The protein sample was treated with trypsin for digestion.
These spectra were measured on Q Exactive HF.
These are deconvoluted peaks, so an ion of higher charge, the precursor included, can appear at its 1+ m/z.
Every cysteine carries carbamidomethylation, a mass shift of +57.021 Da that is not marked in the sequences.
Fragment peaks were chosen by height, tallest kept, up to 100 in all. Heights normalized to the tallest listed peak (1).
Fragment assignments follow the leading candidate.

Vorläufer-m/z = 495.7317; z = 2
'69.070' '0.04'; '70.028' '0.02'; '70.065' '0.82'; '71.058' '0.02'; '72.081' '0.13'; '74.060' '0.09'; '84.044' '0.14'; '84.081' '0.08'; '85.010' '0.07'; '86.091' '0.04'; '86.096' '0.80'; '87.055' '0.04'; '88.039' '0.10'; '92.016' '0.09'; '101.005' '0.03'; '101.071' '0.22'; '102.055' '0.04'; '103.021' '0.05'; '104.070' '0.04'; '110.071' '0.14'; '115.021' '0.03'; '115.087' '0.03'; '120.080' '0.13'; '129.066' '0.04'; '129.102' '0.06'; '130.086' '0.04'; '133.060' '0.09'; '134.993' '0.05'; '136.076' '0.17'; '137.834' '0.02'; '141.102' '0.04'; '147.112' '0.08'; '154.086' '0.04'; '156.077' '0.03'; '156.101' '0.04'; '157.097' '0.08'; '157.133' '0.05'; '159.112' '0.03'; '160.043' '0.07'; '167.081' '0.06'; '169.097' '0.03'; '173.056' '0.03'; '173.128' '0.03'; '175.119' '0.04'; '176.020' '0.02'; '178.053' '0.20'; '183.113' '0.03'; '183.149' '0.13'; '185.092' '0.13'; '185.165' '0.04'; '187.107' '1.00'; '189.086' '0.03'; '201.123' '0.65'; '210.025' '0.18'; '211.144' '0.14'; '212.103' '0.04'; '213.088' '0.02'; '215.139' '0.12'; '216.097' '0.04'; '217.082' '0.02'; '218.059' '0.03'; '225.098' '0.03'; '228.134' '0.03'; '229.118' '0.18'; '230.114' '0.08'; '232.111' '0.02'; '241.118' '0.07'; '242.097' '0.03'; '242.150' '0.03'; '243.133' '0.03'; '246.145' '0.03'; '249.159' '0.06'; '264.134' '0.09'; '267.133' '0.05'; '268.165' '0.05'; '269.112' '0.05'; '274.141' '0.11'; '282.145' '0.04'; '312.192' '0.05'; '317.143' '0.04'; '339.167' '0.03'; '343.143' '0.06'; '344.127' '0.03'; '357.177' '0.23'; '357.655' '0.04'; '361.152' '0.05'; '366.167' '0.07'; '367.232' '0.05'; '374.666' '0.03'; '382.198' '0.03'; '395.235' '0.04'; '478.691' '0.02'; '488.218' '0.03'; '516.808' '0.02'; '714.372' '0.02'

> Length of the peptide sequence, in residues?
9 amino acid residues.

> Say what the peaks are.
187.107 [y2], 274.141 [y3], 229.118 [b2], 357.177 [b3], 488.218 [b4], 169.097 [y2-H2O], 339.167 [b3-H2O], 88.039 [a1], 201.123 [a2], 157.097 [SP-CO internal], 167.081 [SP-H2O internal], 185.092 [SP internal], 212.103 [TQ-H2O internal], 216.097 [QS internal], 230.114 [TQ internal], 242.150 [IQ internal], 317.143 [TQS internal], 343.143 [QMT-H2O internal], 361.152 [QMT internal], 70.065 [immonium P], 74.060 [immonium T], 84.044 [immonium Q-NH3], 86.096 [immonium L/I], 101.071 [immonium Q]

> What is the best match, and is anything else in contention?
1. DIQMTQSPA [fairly high, 95%]

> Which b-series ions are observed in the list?
b2, b3 and b4.

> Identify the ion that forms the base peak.
m/z 187.107: y2, the last 2 residues (PA), charge 1+.

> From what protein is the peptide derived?
Immunoglobulin kappa chain variable 12-41 (Igkv12-41, P01635), residues 21 to 29 (other genes whose proteins hold it: 9).